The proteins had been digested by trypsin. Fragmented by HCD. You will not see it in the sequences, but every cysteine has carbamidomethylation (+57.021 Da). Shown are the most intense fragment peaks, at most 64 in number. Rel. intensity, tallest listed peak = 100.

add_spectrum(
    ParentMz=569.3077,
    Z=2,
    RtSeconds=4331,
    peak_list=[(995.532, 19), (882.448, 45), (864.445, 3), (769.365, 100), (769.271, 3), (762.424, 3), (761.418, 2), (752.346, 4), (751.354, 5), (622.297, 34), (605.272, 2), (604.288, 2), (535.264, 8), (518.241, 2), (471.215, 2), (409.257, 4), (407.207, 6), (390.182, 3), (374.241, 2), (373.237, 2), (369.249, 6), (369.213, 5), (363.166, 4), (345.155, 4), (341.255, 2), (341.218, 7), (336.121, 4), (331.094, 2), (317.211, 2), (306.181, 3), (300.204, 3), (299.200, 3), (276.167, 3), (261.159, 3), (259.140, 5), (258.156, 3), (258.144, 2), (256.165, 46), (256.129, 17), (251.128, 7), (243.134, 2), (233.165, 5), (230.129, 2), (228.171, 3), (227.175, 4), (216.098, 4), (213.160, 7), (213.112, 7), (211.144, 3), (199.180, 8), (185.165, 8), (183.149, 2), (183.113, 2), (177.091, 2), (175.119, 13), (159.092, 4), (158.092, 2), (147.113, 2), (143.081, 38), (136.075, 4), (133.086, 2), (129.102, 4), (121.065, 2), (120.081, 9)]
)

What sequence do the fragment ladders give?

Precursor (2+) at m/z 569.3077: neutral mass 1136.601 Da.

For the y series, read from the C-terminus and start from water plus a proton (19.018):
y1 175.119: +156.101 = R
y2 276.167: +101.048 = T
y3 407.207: +131.040 = M
y4 535.264: +128.057 = Q
y5 622.297: +87.033 = S
y6 769.365: +147.068 = F
y7 882.448: +113.083 = L/I
y8 995.532: +113.084 = L/I
What remains between the final y ion and the whole peptide (MH+)? 142.08 = a mass that would fit A + A

b-ion ladder, read starting at the N-terminus, from a single proton (1.007):
b 143.081: +142.074 = a mass that would fit A + A
b 256.165: +113.084 = L/I
b 369.249: +113.084 = L/I

What the steps support is [gap 142.074]LLFSQMTR; they leave the rest open. L = Leu or Ile.

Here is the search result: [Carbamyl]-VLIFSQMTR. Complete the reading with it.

- [Carbamyl]-V: calculated 142.074, observed 142.074
Total: 1136.601 Da calculated, 1136.601 Da from the precursor.

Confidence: 0.99
Explained peaks: 120.08 imm(F) | 143.08 b1 | 158.09 y1-NH3 | 175.12 y1 | 199.18 int. LI-CO | 216.10 int. SQ | 227.18 int. LI | 228.17 a2 | 233.17 int. IF-CO | 256.17 b2 | 258.16 y2-H2O | 259.14 y2-NH3 | 261.16 int. IF | 276.17 y2 | 341.26 a3 | 345.16 int. FSQ-H2O | 363.17 int. FSQ | 369.25 b3 | 374.24 int. LIF | 390.18 y3-NH3 | 407.21 y3 | 518.24 y4-NH3 | 535.26 y4 | 604.29 y5-H2O | 605.27 y5-NH3 | 622.30 y5 | 751.35 y6-H2O | 769.37 y6 | 864.45 y7-H2O | 882.45 y7 | 995.53 y8